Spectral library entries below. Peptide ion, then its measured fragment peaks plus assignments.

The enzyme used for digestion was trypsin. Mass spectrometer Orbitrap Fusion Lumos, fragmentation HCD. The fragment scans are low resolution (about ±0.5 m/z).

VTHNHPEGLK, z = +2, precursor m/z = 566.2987
{173.10, 8} [a2]
{239.20, 9}
{252.11, 8}
{317.16, 22} [y3]
{320.20, 8} [b3-H2O]
{338.26, 10} [b3]
{436.88, 11} [b8++]
{452.28, 13} [b4]
{457.58, 16}
{466.46, 100} [y8++]
{479.22, 8}
{493.43, 9} [b9++]
{507.61, 11}
{508.36, 12}
{513.48, 9}
{517.02, 60} [y9++]
{517.99, 10}
{526.61, 8}
{543.34, 48} [y5]
{544.32, 18} [y5 M+1]
{548.55, 23}
{549.35, 15}
{557.22, 26} [p-H2O++]
{557.83, 31}
{558.51, 12}
{561.29, 15} [a5]
{589.35, 19} [b5]
{680.46, 15} [y6]
{681.44, 8} [y6 M+1]
{777.39, 9} [y7-NH3]
{794.44, 34} [y7]
{795.41, 15} [y7 M+1]
{815.49, 8} [b7]
{829.37, 17}
{872.45, 9} [b8]
{890.42, 9}
{931.52, 19} [y8]
{932.50, 11} [y8 M+1]
{985.54, 13} [b9]
{986.51, 8} [b9 M+1]
Est. probability: 99%